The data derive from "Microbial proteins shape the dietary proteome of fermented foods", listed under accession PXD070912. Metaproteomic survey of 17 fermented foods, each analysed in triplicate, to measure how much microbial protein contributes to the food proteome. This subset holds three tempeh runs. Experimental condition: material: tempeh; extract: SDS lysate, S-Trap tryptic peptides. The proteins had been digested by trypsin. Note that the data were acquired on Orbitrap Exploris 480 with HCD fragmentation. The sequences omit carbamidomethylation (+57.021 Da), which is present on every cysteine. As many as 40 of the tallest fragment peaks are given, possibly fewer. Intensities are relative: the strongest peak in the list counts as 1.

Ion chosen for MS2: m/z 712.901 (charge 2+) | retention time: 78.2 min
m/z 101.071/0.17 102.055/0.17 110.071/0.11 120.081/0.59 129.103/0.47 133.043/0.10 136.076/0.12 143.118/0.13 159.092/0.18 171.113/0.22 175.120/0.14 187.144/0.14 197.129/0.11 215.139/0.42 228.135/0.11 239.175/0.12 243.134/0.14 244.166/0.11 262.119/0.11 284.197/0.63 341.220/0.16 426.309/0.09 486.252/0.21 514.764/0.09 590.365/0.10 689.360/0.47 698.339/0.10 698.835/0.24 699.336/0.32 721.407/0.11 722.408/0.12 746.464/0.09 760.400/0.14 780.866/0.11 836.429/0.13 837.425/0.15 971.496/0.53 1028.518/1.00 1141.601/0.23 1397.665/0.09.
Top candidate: GLLLGPNAPSFNPK - 0.99
Calculated mass: 1423.7823 Da | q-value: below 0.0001 | Precursor neutral mass: 1423.787 Da | Order not fixed by the main ion series: G1-L2, P6-N7, P9-N12, P13-K14
Annotated peaks:
120.08  Imm-F
129.10  y1-H2O
143.12  a2
171.11  b2
244.17  y2
262.12  int(FN)
284.20  b3
486.25  y9^2
514.76  y10^2
689.36  y6
760.40  y7
971.50  y9
1028.52  y10
1141.60  y11